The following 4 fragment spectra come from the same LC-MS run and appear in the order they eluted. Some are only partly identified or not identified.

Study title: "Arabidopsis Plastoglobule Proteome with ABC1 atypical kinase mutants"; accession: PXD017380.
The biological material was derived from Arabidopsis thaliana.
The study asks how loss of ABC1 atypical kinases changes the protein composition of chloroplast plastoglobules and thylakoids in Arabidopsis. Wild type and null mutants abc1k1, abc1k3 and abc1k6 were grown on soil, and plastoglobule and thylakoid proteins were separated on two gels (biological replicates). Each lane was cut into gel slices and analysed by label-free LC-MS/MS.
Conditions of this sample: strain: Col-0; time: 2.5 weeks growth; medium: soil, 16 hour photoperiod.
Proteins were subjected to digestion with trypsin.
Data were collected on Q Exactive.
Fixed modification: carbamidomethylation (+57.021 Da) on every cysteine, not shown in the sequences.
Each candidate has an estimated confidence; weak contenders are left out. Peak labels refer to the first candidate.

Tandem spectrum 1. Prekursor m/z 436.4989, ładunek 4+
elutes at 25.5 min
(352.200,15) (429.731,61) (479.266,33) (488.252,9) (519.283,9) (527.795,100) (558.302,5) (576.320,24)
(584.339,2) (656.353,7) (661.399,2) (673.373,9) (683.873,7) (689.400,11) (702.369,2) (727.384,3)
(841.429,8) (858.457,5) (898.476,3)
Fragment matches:
m/z 352.200: y10³⁺
m/z 429.731: y8²⁺
m/z 479.266: y9²⁺
m/z 519.283: y10-NH3²⁺
m/z 527.795: y10²⁺
m/z 558.302: b5-H2O
m/z 576.320: b5
m/z 584.339: y11²⁺
m/z 656.353: y6-NH3
m/z 673.373: y6
m/z 683.873: y13²⁺
m/z 689.400: b6
m/z 727.384: y7-NH3
m/z 841.429: y8-NH3
m/z 858.457: y8
Interpretation: TFKAQIPVNATSPGRR, probable
Precursor error: +4.4 ppm
Protein match: Probable plastid-lipid-associated protein 10, chloroplastic (PAP10, Q8W4F1)
Position in protein: 232-247

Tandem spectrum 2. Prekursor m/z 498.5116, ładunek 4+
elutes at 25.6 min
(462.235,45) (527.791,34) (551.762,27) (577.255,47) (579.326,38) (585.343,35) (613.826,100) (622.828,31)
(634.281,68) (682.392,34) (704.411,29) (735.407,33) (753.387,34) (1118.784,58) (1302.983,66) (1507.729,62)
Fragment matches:
m/z 462.235: y4
m/z 577.255: y5
m/z 613.826: b11-H2O²⁺
m/z 622.828: b11²⁺
m/z 634.281: y6
m/z 753.387: y14²⁺
Interpretation: SLRELHLHGNSIGDEGTR, probable
Precursor error: +9.7 ppm

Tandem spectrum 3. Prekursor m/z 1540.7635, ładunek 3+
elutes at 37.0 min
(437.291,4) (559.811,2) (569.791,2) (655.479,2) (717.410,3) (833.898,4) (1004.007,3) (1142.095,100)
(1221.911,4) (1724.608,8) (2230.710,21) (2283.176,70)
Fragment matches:
m/z 1142.095: y20²⁺
m/z 2283.176: y20
Interpretation: RYLEM[Oxidation]GFNDEAVVMFFKMLELNVRPLNHTVSSVMLACSR, unlikely; or RYLEMGFNDEAVVMFFKMLELNVRPLNHTVSSVM[Oxidation]LACSR, unlikely; or RYLEMGFNDEAVVM[Oxidation]FFKMLELNVRPLNHTVSSVMLACSR, unlikely; or RYLEMGFNDEAVVMFFKM[Oxidation]LELNVRPLNHTVSSVMLACSR, unlikely

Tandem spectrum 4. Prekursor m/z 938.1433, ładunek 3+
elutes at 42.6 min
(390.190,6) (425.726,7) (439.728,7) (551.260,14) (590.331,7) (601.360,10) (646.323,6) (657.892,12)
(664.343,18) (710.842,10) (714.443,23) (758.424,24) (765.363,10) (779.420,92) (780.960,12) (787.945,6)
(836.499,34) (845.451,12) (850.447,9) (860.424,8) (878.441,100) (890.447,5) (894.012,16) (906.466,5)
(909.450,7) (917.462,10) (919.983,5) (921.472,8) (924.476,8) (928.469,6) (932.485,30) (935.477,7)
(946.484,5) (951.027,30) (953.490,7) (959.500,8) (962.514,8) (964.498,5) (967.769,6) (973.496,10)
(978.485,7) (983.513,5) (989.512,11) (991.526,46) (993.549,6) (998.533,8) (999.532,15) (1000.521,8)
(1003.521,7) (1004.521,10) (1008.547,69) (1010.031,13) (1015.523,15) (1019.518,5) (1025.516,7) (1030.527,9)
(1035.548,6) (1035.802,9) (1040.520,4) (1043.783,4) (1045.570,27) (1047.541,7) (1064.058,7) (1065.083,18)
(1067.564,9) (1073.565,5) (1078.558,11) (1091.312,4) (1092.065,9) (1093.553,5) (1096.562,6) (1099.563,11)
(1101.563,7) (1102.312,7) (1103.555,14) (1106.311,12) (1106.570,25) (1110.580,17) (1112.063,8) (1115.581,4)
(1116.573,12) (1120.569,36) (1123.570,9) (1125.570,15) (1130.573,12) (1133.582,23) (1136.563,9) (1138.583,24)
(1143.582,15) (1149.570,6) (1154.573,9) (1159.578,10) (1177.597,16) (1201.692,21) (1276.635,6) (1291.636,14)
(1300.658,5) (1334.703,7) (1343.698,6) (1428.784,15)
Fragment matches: none made
Interpretation: none found